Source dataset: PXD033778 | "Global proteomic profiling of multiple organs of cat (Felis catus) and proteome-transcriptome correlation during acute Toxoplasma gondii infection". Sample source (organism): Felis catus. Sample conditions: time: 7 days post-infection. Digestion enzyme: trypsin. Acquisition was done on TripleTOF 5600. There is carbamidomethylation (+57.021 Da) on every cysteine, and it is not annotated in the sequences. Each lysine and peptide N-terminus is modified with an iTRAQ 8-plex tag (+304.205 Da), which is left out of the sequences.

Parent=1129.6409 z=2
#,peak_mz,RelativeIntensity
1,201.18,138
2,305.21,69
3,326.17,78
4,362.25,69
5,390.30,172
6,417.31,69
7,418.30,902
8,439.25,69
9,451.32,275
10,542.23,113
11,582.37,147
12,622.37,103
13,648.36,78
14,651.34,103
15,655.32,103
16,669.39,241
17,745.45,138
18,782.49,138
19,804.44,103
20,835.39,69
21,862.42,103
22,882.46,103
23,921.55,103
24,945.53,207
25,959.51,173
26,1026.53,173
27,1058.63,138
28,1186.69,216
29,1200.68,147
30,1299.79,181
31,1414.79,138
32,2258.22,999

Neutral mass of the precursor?
2257.267 Da = 2 × (m/z − 1.00728).

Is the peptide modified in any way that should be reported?
No, there is none to report.

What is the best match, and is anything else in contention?
LPETVDLGALYLSMK
Confidence: 99%

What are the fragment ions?
b1 at 418.30, y1 at 451.32, y3 at 669.39, y8 at 1186.69, y5 at 945.53, y9 at 1299.79, a1 at 390.30, y2 at 582.37, b9 at 1200.68, y6 at 1058.63, y10 at 1414.79, whole tag at 305.21

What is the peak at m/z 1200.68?
The peak at m/z 1200.68 belongs to b9, i.e. the first 9 residues (LPETVDLGA), charge 1+.